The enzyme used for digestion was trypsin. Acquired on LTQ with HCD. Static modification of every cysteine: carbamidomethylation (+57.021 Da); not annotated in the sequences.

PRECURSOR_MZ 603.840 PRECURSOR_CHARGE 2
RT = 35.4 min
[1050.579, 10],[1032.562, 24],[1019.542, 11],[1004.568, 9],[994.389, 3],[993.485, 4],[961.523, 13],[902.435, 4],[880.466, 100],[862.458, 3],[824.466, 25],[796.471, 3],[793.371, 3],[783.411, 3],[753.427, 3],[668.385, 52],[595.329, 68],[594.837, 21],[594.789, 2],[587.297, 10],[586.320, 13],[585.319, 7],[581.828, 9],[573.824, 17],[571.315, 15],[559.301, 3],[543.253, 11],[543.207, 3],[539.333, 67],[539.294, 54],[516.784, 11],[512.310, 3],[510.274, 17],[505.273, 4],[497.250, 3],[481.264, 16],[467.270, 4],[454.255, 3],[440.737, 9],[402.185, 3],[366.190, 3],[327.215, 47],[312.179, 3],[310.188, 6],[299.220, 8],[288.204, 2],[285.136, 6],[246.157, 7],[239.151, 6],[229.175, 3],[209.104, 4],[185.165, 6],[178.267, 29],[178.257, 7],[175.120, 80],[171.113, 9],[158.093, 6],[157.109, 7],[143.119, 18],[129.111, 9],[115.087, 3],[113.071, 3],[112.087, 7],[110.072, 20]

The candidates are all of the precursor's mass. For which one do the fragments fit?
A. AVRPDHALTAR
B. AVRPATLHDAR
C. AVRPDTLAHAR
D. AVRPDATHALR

C; AVRPDTLAHAR. Number of matched b and y ions: 13 for A, 11 for B, 16 for C and 11 for D.

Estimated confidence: very high
Fragment matches: 110.072 immonium H, 112.087 immonium R-NH3, 143.119 a2+, 157.109 y1-H2O+, 158.093 y1-NH3+, 171.113 b2+, 175.120 y1+, 209.104 AH internal, 246.157 y2+, 299.220 a3+, 310.188 b3-NH3+, 327.215 b3+, 366.190 y3-NH3+, 440.737 y8++, 454.255 y4+, 481.264 b9++, 510.274 y9-NH3++, 516.784 b10++, 539.294 b5+, 594.837 parent-H2O++, 595.329 parent-NH3++, 668.385 y6+, 753.427 b7+, 783.411 y7+, 796.471 a8+, 824.466 b8+, 862.458 y8-H2O+, 880.466 y8+, 961.523 b9+, 1004.568 a10+, 1019.542 y9-NH3+, 1032.562 b10+